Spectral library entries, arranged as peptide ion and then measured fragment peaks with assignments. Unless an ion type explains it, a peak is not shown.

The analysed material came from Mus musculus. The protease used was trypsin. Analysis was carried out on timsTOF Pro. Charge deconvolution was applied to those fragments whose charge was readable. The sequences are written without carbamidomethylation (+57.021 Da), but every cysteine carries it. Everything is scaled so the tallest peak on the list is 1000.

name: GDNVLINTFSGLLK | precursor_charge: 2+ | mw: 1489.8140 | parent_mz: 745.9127
mz Height Annotation
287.096 309 b3
358.173 206 a4
386.165 322 b4
430.299 272 y4
471.258 183 a5
482.227 129 b5-17
499.252 60 b5
517.331 249 y5
612.337 80 b6
664.400 273 y6
765.453 238 y7
879.489 808 y8
992.576 1000 y9
1105.662 288 y10
1118.544 21 b11
Chance of being right: 99%

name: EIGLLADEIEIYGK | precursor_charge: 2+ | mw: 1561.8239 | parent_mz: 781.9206
mz Height Annotation
225.125 20 b2-18
227.173 19 internal LL
243.134 58 b2
282.142 71 b3-18
284.194 53 internal IGL
300.151 150 b3
367.196 229 y3
372.176 25 internal EIE
395.227 153 b4-18
413.236 126 b4
480.283 164 y4
487.203 126 internal DEIE
508.310 98 b5-18
591.312 35 y5-18
597.363 30 b6
712.379 38 b7
722.407 180 y6
823.425 65 b8-18
841.428 53 b8
851.446 214 y7
926.521 23 a9
948.465 11 y8-18
954.501 60 b9
966.477 482 y8
1019.512 49 y9-18
1037.513 1000 y9
1083.566 15 b10
1150.598 559 y10
1263.667 19 y11
1320.713 238 y12
Chance of being right: 99%

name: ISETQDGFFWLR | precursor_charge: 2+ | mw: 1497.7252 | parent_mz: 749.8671
mz Height Annotation
288.202 45 y2
312.153 137 b3-18
318.128 74 internal SET
413.201 91 b4-18
431.214 58 b4
457.255 69 y3-17
474.278 272 y3
585.282 109 y9^2
621.346 299 y4
649.809 37 y10^2
656.290 43 b6-18
768.416 310 y5
825.437 1000 y6
940.465 874 y7
1050.506 151 y8-18
1068.527 629 y8
1152.555 75 y9-17
1169.571 514 y9
1280.606 32 y10-18
1298.611 210 y10
1367.639 70 y11-18
1368.619 62 y11-17
1385.655 257 y11
Chance of being right: 99%

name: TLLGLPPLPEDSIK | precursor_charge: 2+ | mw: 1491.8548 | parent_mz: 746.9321
mz Height Annotation
308.198 49 internal LPP
328.224 23 b3
385.244 193 b4
462.254 29 y4
470.332 79 a5
480.318 27 b5-18
498.325 35 b5
649.319 159 internal PPLPED
688.351 302 y6
805.519 27 b8
898.481 129 y8
995.542 1000 y9
1165.655 21 y11
1278.719 15 y12
Chance of being right: 99%

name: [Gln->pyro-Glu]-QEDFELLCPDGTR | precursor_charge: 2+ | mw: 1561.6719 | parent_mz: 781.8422
mz Height Annotation
245.077 10 internal ED
277.116 37 internal FE
333.184 157 y3
356.108 138 b3
390.199 23 internal FEL
392.143 93 internal EDF
448.212 34 y4
475.179 264 a4
503.174 357 b4
528.235 21 y5-17
545.265 606 y5
604.221 41 a5
614.205 80 b5-18
632.217 516 b5
688.274 48 y6-17
705.296 1000 y6
745.302 211 b6
818.382 648 y7
840.367 13 b7-18
858.383 15 b7
931.464 404 y8
1060.505 164 y9
Chance of being right: 99%